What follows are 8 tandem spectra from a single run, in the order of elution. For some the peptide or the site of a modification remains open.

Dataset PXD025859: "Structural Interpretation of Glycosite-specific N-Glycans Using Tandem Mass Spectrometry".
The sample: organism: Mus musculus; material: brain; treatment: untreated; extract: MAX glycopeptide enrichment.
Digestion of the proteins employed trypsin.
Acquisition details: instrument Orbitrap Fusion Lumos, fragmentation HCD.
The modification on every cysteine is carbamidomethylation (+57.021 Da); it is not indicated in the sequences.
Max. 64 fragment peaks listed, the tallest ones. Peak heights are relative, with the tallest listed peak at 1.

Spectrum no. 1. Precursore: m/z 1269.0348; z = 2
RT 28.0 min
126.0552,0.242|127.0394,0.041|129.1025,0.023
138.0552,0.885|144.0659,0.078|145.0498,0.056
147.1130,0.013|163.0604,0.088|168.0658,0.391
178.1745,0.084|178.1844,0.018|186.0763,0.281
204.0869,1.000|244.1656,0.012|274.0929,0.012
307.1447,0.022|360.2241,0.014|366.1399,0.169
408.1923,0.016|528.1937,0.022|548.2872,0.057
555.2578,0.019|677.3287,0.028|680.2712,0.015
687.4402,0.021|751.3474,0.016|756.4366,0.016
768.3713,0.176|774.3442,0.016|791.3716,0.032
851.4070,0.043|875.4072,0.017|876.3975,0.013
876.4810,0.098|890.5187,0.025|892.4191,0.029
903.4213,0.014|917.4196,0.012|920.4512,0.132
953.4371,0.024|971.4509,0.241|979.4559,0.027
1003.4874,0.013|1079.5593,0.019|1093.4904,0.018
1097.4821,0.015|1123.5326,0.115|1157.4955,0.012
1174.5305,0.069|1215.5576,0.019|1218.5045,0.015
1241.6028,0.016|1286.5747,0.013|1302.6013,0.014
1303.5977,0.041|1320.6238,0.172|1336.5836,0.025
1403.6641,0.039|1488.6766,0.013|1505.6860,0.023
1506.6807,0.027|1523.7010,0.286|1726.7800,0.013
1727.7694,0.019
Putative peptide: INNSTNEGMNVK plus an N-glycan near 1216 Da; its composition is open
Estimated probability: 0.90
Marked peaks: 129.10 -> y1-H2O | 138.06 -> ox HexNAc fragment | 144.07 -> ox HexNAc fragment | 147.11 -> y1 | 168.07 -> ox HexNAc-2H2O | 186.08 -> ox HexNAc-H2O | 204.09 -> ox HexNAc | 360.22 -> y3 | 366.14 -> ox HexHexNAc | 528.19 -> ox Hex2HexNAc | 548.29 -> y5 | 677.33 -> y6 | 774.34 -> y7-NH3 | 791.37 -> y7 | 892.42 -> y8 | 979.46 -> y9 | 1093.49 -> y10 | 1157.50 -> b11-NH3 | 1320.62 -> Y0 | 1523.70 -> Y1 | 1726.78 -> Y2 | 1727.77 -> Y2 isotope

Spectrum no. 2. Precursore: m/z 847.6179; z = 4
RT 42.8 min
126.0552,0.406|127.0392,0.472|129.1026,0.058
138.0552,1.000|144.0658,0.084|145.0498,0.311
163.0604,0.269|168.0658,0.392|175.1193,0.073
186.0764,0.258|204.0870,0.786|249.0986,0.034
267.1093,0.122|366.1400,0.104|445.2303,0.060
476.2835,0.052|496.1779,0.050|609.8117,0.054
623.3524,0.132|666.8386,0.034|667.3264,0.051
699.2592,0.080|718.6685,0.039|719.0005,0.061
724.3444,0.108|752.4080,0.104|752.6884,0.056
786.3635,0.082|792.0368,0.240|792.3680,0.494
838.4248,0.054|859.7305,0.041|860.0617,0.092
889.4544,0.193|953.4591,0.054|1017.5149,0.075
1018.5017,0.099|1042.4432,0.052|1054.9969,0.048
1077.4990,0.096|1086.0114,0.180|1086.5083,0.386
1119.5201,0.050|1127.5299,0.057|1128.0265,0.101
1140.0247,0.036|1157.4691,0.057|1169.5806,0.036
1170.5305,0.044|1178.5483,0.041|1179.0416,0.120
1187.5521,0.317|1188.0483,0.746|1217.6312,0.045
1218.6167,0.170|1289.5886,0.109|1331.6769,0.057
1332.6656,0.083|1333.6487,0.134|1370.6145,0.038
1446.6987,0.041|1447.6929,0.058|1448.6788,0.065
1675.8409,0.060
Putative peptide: no reliable match

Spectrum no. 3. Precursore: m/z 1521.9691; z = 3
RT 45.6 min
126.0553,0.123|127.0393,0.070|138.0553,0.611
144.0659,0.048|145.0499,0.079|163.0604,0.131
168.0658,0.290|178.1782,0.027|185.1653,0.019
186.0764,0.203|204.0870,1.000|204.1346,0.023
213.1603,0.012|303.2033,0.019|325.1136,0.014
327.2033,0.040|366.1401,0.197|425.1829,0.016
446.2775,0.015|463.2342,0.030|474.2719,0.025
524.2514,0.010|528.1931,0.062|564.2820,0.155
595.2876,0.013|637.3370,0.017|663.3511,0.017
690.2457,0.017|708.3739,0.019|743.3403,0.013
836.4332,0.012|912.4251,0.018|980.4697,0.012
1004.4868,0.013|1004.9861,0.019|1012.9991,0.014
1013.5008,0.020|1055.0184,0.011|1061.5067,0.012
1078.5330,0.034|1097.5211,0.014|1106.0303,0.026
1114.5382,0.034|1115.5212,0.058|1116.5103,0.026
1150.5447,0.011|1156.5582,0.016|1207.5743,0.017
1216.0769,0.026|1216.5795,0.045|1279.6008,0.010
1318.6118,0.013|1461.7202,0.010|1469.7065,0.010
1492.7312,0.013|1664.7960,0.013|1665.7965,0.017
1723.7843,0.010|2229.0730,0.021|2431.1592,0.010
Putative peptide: none found

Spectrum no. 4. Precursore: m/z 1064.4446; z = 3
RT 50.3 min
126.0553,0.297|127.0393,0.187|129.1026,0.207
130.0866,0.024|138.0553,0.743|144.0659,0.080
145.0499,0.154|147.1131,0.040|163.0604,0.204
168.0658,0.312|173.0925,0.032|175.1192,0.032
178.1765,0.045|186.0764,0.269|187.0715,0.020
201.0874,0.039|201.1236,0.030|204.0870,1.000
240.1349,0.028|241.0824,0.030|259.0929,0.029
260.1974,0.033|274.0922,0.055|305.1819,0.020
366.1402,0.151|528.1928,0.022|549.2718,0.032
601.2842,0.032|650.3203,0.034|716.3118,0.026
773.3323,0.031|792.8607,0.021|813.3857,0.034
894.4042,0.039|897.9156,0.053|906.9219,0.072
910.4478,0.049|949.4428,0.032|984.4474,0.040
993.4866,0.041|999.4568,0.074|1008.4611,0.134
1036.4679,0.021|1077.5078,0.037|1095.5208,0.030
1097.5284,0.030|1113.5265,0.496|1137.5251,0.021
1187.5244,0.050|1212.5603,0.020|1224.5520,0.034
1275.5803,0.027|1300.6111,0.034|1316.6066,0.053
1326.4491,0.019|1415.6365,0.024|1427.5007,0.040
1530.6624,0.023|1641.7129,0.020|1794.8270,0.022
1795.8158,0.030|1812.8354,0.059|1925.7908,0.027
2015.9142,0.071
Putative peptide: EVKEDDIGNYTCELK carrying about 1378 Da of N-glycan of unsettled composition
Estimated probability: 0.90
Marked peaks: 129.10 -> y1-H2O | 130.09 -> y1-NH3 | 138.06 -> ox HexNAc fragment | 144.07 -> ox HexNAc fragment | 147.11 -> y1 | 168.07 -> ox HexNAc-2H2O | 186.08 -> ox HexNAc-H2O | 201.12 -> a2 | 204.09 -> ox HexNAc | 260.20 -> y2 | 366.14 -> ox HexHexNAc | 528.19 -> ox Hex2HexNAc | 549.27 -> y4 | 601.28 -> b5 | 650.32 -> y5 | 716.31 -> b6 | 792.86 -> y13 2+ | 813.39 -> y6 | 906.92 -> Y0 2+ | 984.45 -> y8 | 1008.46 -> Y1 2+ | 1097.53 -> y9 | 1212.56 -> y10 | 1812.84 -> Y0 | 2015.91 -> Y1

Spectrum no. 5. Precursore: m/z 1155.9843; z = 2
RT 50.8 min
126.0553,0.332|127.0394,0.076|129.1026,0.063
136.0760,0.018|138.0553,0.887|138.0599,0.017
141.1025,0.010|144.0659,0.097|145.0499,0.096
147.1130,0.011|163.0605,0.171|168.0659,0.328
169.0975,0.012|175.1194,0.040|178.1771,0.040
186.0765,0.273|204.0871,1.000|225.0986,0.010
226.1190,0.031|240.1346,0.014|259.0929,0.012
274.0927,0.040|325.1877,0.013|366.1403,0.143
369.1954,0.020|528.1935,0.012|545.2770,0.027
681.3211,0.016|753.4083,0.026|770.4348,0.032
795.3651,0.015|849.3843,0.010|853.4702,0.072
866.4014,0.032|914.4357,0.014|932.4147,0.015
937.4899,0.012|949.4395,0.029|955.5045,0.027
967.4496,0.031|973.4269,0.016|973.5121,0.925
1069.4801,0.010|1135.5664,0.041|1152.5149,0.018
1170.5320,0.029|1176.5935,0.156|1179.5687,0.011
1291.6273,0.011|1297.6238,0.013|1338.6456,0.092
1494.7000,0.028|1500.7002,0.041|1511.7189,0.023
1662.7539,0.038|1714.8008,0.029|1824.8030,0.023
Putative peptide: QPAGKN[+1540.5285]R
Estimated probability: 0.90
Precursor mass error: +2.6 ppm | Backbone bonds with an ion: 2 of 6
Marked peaks: 138.06 -> ox HexNAc fragment | 141.10 -> internal-PA-CO | 144.07 -> ox HexNAc fragment | 168.07 -> ox HexNAc-2H2O | 169.10 -> internal-PA | 175.12 -> y1 | 186.08 -> ox HexNAc-H2O | 204.09 -> ox HexNAc | 226.12 -> b2 | 366.14 -> ox HexHexNAc | 528.19 -> ox Hex2HexNAc | 770.43 -> Y0 | 973.51 -> Y1 | 1176.59 -> Y2 | 1338.65 -> Y3 | 1500.70 -> Y4 | 1662.75 -> Y5

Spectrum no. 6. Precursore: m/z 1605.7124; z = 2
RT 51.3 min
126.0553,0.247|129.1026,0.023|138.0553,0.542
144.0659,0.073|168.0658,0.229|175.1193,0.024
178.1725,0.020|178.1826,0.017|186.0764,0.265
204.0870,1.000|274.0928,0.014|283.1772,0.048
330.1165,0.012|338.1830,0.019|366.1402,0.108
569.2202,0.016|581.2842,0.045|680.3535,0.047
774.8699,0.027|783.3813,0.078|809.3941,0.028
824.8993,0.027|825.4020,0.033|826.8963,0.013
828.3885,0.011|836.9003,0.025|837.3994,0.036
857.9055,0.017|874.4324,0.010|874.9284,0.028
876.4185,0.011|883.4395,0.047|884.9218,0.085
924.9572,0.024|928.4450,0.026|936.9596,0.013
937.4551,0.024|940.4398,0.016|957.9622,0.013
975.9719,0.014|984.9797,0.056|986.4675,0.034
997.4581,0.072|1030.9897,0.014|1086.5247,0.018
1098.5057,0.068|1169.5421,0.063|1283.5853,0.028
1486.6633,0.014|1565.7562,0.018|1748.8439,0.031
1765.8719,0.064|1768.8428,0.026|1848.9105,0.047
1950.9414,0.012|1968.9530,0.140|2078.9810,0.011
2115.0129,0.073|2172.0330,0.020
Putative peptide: ISPGKN[+1444.5339]ATGMEVGWYR
Estimated probability: 0.90
Precursor mass error: +4.6 ppm | Backbone bonds with an ion: 12 of 15
Marked peaks: 138.06 -> ox HexNAc fragment | 144.07 -> ox HexNAc fragment | 168.07 -> ox HexNAc-2H2O | 175.12 -> y1 | 186.08 -> ox HexNAc-H2O | 204.09 -> ox HexNAc | 283.18 -> internal-PGK | 338.18 -> y2 | 366.14 -> ox HexHexNAc | 581.28 -> y4 | 680.35 -> y5 | 774.87 -> y14-NH3 2+ | 783.38 -> y14 2+ | 809.39 -> y6 | 826.90 -> y15 2+ | 883.44 -> Y0 2+ | 940.44 -> y7 | 984.98 -> Y1 2+ | 997.46 -> y8 | 1086.52 -> b11 | 1098.51 -> y9 | 1169.54 -> y10 | 1283.59 -> y11 | 1565.76 -> y14 | 1765.87 -> Y0 | 1968.95 -> Y1 | 2115.01 -> Y1+Fuc | 2172.03 -> Y2

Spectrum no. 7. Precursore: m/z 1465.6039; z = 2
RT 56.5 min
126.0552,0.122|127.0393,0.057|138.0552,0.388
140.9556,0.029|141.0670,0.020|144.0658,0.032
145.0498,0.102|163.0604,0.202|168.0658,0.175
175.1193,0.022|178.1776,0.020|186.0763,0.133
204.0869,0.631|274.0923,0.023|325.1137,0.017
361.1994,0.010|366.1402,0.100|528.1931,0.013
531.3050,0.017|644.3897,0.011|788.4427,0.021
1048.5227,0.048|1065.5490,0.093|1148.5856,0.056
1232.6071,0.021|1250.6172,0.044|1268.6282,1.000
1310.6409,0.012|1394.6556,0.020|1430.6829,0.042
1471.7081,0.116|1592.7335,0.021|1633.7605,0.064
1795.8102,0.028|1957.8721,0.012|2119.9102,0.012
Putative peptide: YN[+1864.6342]GSLGLWR
Estimated probability: 0.90
Precursor mass error: +6.4 ppm | Backbone bonds with an ion: 5 of 8 | Source protein: Claudin domain-containing protein 1 (Cldnd1, Q9CQX5) | Protein's organism: Mus musculus
Marked peaks: 138.06 -> ox HexNAc fragment | 144.07 -> ox HexNAc fragment | 168.07 -> ox HexNAc-2H2O | 175.12 -> y1 | 186.08 -> ox HexNAc-H2O | 204.09 -> ox HexNAc | 361.20 -> y2 | 366.14 -> ox HexHexNAc | 528.19 -> ox Hex2HexNAc | 531.31 -> y4 | 644.39 -> y5 | 788.44 -> y7 | 1065.55 -> Y0 | 1268.63 -> Y1 | 1471.71 -> Y2 | 1633.76 -> Y3 | 1795.81 -> Y4 | 1957.87 -> Y5

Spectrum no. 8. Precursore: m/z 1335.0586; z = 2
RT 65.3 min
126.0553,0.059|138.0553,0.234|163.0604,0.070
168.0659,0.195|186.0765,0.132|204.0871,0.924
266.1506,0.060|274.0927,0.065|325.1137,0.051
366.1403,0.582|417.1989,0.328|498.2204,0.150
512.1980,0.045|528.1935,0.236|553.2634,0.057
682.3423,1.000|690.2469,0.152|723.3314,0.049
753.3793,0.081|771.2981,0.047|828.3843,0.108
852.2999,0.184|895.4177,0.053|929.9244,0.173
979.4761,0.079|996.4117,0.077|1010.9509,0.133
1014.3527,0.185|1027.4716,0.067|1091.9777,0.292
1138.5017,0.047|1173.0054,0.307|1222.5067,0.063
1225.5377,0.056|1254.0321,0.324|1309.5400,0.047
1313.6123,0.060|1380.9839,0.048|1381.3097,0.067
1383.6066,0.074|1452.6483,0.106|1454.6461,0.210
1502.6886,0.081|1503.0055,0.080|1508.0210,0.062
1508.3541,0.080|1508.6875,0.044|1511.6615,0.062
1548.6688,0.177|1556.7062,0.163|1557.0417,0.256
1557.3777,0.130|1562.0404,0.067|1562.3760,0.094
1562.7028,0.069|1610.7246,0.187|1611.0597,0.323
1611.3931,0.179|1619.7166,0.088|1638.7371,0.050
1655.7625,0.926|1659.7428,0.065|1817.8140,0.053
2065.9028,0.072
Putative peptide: no peptide assigned